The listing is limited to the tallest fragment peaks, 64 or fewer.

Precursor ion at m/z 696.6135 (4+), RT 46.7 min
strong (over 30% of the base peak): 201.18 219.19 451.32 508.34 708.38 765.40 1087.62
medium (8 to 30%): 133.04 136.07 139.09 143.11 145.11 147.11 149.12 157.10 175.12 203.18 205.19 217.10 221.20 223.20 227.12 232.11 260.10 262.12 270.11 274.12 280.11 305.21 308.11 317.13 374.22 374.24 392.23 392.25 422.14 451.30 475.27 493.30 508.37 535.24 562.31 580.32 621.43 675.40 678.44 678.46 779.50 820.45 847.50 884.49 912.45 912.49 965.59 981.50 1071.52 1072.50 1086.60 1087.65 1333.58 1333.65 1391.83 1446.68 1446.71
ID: [iTRAQ8plex]-STSQGFC[Carbamidomethyl]FNILC[Carbamidomethyl]VGETGIGK[iTRAQ8plex] [very strong, 99%]
Modified residues: an iTRAQ 8-plex tag on the N-terminus, carbamidomethylation on C7, carbamidomethylation on C12 and an iTRAQ 8-plex tag on K20; Theoretical neutral mass: 2782.4243 Da; Precursor error: +0.2 ppm; Explained intensity: 40%; Bonds covered: 13 of 19; From protein: Septin 11 (SEPTIN11, A0ABI8A0Q8); Location: 192-211; Species: Felis catus; Neutral mass: 2782.425 Da
Peak labels: 133.04 is immonium C(cam); 317.13 is internal C[Carbamidomethyl]VG; 392.25 is b1; 451.32 is y1; 493.30 is b2; 508.34 is y2; 535.24 is internal C[Carbamidomethyl]FNI; 562.31 is b3-H2O; 580.32 is b3; 621.43 is y3; 678.44 is y4; 708.38 is b4; 765.40 is b5; 779.50 is y5; 884.49 is a6; 912.49 is b6; 1072.50 is b7; 1446.71 is b10

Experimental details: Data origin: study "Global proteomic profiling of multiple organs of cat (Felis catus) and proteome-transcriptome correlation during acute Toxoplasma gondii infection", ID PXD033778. Source species: Felis catus. The digestion used trypsin. Note that the instrument was TripleTOF 5600.